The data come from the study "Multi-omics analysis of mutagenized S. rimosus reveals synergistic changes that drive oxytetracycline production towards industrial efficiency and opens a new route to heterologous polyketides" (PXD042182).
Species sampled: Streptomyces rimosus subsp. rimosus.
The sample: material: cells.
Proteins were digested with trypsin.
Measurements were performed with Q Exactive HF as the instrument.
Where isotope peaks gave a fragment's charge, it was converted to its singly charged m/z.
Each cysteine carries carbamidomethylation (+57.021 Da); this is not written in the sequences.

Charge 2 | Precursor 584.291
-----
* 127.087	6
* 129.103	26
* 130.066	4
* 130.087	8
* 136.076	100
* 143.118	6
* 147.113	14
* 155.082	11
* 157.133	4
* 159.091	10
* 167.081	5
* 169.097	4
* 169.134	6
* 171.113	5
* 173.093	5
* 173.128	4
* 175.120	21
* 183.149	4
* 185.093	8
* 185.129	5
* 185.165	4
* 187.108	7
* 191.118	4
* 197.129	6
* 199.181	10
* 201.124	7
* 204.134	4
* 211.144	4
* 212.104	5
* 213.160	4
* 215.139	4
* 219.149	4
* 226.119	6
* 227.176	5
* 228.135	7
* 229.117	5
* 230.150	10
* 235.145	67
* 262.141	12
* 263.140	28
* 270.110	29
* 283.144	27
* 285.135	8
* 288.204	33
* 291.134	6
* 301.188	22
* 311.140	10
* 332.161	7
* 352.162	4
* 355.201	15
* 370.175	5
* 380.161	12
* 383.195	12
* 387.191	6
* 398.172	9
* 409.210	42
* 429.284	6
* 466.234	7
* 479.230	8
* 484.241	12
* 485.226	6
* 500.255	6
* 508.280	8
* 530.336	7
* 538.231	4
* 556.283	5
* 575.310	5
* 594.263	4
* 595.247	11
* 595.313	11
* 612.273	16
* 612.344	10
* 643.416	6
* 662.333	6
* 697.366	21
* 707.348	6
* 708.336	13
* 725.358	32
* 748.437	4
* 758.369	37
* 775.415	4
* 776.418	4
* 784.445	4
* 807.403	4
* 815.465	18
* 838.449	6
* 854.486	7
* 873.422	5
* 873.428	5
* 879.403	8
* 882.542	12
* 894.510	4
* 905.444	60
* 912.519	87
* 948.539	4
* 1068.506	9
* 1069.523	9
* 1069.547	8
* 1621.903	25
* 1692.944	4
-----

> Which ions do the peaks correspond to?
129.103 (y1-H2O), 130.087 (y1-NH3), 136.076 (immonium Y), 147.113 (y1), 235.145 (a2), 262.141 (y2), 263.140 (b2), 380.161 (FYS-H2O internal), 398.172 (FYS internal), 409.210 (y3), 508.280 (y4), 595.313 (y5), 758.369 (y6), 905.444 (y7), 1068.506 (y8)

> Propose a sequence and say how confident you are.
VYFYSVFDK
Certainty: secure

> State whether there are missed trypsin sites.
There are none.